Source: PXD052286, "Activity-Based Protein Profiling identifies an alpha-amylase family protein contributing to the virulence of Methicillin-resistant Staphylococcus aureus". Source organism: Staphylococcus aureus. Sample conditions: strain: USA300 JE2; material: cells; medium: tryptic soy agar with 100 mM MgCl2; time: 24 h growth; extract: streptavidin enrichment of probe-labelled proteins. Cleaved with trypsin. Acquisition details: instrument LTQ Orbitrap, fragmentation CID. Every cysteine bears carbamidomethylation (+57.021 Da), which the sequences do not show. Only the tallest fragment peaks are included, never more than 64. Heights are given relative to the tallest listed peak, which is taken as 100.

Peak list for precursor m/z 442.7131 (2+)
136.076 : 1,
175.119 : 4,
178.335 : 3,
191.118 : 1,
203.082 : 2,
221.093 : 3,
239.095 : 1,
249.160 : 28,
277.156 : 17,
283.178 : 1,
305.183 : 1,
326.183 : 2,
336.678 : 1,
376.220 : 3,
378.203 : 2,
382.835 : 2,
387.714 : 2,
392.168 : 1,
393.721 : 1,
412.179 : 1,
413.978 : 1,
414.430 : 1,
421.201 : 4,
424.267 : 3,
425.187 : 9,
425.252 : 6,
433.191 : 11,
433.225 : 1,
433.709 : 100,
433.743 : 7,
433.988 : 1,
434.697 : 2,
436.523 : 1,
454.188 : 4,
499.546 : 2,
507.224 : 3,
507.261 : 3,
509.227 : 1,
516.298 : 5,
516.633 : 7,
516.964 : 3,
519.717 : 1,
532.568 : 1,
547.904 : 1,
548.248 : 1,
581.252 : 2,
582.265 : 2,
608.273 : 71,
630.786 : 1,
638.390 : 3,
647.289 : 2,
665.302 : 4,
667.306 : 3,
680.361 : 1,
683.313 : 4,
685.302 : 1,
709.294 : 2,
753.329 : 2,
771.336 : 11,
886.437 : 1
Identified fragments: 433.709 = precursor-H2O++, 608.273 = y(5), 249.160 = a(2), 277.156 = b(2), 771.336 = y(6), 507.224 = y(4), 378.203 = b(3), 753.329 = y(6)-H2O, 136.076 = imm. Y
Peptide: IYTNMDK - fair